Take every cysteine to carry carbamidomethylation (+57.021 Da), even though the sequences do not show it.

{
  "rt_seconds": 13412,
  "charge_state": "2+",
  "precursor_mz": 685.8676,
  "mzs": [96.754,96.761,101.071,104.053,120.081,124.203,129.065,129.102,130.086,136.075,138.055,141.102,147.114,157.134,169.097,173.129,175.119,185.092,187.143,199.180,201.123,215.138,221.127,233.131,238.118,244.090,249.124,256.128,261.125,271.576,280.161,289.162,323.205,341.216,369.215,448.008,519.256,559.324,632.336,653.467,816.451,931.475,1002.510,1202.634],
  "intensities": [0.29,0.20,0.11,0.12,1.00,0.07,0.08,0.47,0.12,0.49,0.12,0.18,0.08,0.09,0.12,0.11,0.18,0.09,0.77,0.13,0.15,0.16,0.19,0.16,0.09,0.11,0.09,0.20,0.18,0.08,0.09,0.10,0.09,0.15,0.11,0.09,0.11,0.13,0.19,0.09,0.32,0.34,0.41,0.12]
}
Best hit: APSLADALLTENR
Confidence in the match: near certain
Mods: none
Chemical formula: C58H99N17O21
Theoretical neutral mass: 1369.7201 Da
Error: +0.4 ppm
Explained intensity: 31%
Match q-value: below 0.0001
Neutral mass: 1369.721 Da
Assignments:
mz,ion
1002.510,y9
931.475,y8
816.451,y7
256.128,b3
632.336,y5
141.102,a2
175.119,y1
341.216,a4
169.097,b2
1202.634,y11
369.215,b4
519.256,y4
289.162,y2
238.118,b3-H2O

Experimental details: Sample: Trichoplax sp. H2. Recorded for this sample: material: whole animals. Proteins were subjected to digestion with trypsin. MS/MS on Q Exactive, fragmentation by HCD.